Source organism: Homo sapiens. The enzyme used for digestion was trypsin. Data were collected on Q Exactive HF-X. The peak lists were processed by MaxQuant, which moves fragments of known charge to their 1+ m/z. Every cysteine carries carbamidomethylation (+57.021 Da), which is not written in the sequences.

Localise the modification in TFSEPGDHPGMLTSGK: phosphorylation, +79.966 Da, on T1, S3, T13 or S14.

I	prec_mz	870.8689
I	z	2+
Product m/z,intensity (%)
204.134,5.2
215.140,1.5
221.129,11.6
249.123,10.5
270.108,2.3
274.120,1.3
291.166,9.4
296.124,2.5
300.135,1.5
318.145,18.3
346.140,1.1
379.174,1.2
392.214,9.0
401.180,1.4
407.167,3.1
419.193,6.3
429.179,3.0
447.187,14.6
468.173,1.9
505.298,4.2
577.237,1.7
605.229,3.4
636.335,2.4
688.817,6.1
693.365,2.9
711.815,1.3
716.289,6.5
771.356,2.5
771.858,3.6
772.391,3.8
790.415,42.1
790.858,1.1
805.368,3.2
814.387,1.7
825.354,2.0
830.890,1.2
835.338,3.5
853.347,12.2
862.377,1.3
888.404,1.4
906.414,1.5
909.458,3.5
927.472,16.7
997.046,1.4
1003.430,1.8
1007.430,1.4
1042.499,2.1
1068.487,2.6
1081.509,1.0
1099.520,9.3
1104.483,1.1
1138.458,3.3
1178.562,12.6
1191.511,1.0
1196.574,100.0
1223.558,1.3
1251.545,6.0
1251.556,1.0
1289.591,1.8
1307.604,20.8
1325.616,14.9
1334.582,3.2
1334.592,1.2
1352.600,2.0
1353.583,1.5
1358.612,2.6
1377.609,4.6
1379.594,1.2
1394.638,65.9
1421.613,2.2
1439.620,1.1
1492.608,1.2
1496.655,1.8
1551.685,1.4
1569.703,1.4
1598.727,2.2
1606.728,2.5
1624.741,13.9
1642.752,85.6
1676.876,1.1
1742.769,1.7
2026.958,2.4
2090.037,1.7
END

The site that agrees with b2 at 249.123 and y14 at 1492.608 is S3 and not T1. Evidence: y8 at 790.415, y9 at 927.472 and y12 at 1196.574. Fits S3. Does not fit T13. S3, not S14, is consistent with y8 at 790.415, y9 at 927.472 and y12 at 1196.574. Site assignment: S3 (TFS(ph)EPGDHPGMLTSGK).

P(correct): 99%
Marked peaks: {"y2": 204.134, "int LT": 215.140, "a2": 221.129, "b2": 249.123, "int PGD": 270.108, "y3": 291.166, "b3-H3PO4": 318.145, "y4": 392.214, "int PGDH": 407.167, "b4-H3PO4": 447.187, "y5": 505.298, "y6": 636.335, "y7": 693.365, "b7-H3PO4": 716.289, "y15-H3PO4²⁺": 771.356, "y15-H3PO4²⁺ iso1": 771.858, "y8": 790.415, "b8-H3PO4": 853.347, "y9-H2O": 909.458, "y9": 927.472, "b10-H3PO4": 1007.430, "y10": 1042.499, "y11-H2O": 1081.509, "y11": 1099.520, "b11-H3PO4": 1138.458, "y12-H2O": 1178.562, "y12": 1196.574, "b12-H3PO4": 1251.545, "y13-H2O": 1307.604, "y13": 1325.616, "b13-H3PO4": 1352.600, "y14-H3PO4": 1394.638, "b14-H3PO4": 1439.620, "y14": 1492.608, "b15-H3PO4": 1496.655}